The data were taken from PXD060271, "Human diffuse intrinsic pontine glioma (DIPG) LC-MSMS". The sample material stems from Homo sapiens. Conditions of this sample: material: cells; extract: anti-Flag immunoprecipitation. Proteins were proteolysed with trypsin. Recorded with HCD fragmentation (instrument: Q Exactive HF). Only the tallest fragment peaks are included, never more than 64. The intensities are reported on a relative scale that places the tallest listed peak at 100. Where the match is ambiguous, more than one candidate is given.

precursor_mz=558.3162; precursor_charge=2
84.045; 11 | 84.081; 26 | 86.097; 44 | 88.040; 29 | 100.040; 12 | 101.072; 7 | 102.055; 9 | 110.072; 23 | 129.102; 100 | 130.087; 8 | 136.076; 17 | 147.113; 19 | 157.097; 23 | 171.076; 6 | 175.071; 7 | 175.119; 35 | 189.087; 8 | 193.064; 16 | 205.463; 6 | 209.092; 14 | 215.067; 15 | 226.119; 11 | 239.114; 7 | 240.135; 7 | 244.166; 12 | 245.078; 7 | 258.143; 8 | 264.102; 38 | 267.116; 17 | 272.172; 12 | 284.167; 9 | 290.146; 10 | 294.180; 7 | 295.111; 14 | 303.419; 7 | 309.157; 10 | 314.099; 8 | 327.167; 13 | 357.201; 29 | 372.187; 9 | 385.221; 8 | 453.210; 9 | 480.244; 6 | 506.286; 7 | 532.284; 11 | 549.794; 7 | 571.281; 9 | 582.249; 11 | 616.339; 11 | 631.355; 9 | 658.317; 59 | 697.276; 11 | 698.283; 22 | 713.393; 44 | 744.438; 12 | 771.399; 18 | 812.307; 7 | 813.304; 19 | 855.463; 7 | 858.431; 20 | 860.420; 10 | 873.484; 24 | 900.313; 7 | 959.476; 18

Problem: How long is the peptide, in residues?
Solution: 9 amino acid residues.

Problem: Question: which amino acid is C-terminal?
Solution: K = lysine.

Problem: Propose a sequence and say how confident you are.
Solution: NKEIVHTFK (confidence 99%)

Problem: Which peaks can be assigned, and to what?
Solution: imm. E-H2O = 84.045, imm. K-NH3 = 84.081, imm. L/I = 86.097, imm. E = 102.055, imm. H = 110.072, y1-H2O = 129.102, y1-NH3 = 130.087, y1 = 147.113, b2-NH3 = 226.119, y2 = 294.180, b3 = 372.187, y4 = 532.284, parent-NH3 2+ = 549.794, y5 = 631.355, y6 = 744.438, y7-H2O = 855.463, y7 = 873.484

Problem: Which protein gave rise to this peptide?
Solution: WD repeat-containing protein 36 (WDR36, Q8NI36), residues 95 to 103.

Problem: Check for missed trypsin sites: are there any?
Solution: Yes: after K2 (1 in all).

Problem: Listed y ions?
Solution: y1, y2, y4, y5, y6 and y7.

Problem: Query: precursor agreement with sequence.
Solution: Error +3.9 ppm vs. calculated m/z 558.3140.